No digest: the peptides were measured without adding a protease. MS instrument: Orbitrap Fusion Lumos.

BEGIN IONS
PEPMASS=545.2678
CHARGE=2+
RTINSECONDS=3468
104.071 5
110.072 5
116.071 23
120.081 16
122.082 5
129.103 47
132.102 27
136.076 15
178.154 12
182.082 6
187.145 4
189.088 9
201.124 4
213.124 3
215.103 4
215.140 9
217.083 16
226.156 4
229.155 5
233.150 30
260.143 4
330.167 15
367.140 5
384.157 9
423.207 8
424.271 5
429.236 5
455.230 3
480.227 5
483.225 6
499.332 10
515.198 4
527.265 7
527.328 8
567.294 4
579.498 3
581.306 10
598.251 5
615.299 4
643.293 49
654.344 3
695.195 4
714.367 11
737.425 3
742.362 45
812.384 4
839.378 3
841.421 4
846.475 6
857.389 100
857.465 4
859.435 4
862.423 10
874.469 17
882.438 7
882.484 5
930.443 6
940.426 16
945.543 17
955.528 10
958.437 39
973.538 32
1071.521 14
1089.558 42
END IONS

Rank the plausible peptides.
KMYGYVDTL (confidence 99%)

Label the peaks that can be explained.
857.39: b7
643.29: b5
742.36: b6
958.44: b8
233.15: y2
132.10: y1
217.08: int. DT
940.43: b8-H2O
330.17: y3-H2O
136.08: imm(Y)
714.37: a6
215.14: y2-H2O
384.16: int. YGY
189.09: int. DT-CO
423.21: b3
483.23: int. YGYV
930.44: a8
429.24: y4-H2O
480.23: b4
515.20: int. MYGY
215.10: int. VD
260.14: b2
615.30: a5
812.38: y7-H2O
839.38: b7-H2O

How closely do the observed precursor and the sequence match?
The calculated m/z equals 545.2679; accordingly, the error equals -0.2 ppm.

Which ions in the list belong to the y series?
y1 and y2.